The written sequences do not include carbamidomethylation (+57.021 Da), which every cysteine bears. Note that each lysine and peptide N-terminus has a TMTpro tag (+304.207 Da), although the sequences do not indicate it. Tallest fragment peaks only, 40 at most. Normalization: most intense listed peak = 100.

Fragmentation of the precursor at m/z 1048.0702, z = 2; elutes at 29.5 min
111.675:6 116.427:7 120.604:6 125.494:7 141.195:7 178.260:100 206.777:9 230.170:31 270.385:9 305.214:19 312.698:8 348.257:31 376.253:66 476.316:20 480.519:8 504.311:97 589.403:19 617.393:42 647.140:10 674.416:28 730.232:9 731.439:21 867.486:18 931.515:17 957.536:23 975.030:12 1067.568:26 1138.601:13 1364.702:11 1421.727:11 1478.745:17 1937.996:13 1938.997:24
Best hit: AQIGGPEAGKSEQSGA, firm, 99%
Chemical formula: C76[13C]14H149N21[15N]4O31
Calculated mass: 2094.1202 Da
Intensity explained: 66%
Cleavages seen: 10 of 15
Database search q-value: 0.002
From protein: Heat shock protein beta-1 (Hspb1, P14602)
Location: 193-208
Precursor neutral mass: 2094.126 Da
Specificity: one end was not made by the enzyme
Residues whose order the peaks leave open: P6-E7, G9-E12, G15-A16
Identified fragments: 1067.568: y8, 1138.601: y9, 1364.702: y11, 1421.727: y12, 1478.745: y13, 376.253: b1, 504.311: b2, 617.393: b3, 674.416: b4, 731.439: b5, 957.536: b7, 867.486: b12^2, 931.515: b13^2, 975.030: b14^2, 348.257: a1, 476.316: a2, 589.403: a3, 305.214: tag ion

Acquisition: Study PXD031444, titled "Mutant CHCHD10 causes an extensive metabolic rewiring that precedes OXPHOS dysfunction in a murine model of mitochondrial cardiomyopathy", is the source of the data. Sample from Mus musculus. Conditions of this sample: material: heart. Proteins were digested with trypsin. MS2 spectra: HCD, acquired on Orbitrap Fusion Lumos.